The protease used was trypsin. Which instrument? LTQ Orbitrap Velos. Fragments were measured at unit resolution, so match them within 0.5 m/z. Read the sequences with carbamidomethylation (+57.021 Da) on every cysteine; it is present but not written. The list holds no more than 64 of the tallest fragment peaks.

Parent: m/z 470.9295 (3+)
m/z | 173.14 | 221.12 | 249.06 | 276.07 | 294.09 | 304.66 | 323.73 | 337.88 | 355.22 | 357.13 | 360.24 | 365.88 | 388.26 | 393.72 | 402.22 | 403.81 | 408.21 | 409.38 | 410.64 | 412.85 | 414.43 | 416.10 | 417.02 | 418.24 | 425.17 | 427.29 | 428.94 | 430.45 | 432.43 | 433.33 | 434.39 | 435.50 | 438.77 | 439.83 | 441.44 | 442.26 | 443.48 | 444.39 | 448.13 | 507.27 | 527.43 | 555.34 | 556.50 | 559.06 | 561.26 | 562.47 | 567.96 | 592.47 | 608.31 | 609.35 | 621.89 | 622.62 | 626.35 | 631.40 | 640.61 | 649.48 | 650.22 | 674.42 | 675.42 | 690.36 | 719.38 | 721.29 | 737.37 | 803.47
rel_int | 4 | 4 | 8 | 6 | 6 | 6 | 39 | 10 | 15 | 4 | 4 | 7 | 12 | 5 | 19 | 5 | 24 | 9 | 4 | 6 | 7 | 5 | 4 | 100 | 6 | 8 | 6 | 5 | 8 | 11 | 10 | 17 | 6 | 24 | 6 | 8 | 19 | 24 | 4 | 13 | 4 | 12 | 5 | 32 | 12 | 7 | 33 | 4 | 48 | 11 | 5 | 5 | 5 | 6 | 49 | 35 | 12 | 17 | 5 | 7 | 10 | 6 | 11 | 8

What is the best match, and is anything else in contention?
LYRAGLETVNFK
How sure: confident, 99%

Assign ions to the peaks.
608.31,y5
649.48,y11²⁺
567.96,y10²⁺
559.06,b10²⁺ or y10-H2O²⁺
408.21,y3
402.22,b7²⁺
674.42,b6
507.27,y4
561.26,b5
609.35,y5 isotope
433.33,b3
737.37,y6
337.88,b6²⁺
719.38,y6-H2O
249.06,a2
803.47,b7
294.09,y2
675.42,b6 isotope

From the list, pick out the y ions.
y2, y3, y4, y5, y6, y10 and y11.

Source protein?
Ovalbumin-related protein X (SERPINB14C) (OVALX, A0A8V0YAS0), residues 184 to 195.

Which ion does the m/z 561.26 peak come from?
Ion b5 is the peak at m/z 561.26: the first 5 residues (LYRAG), charge 1+.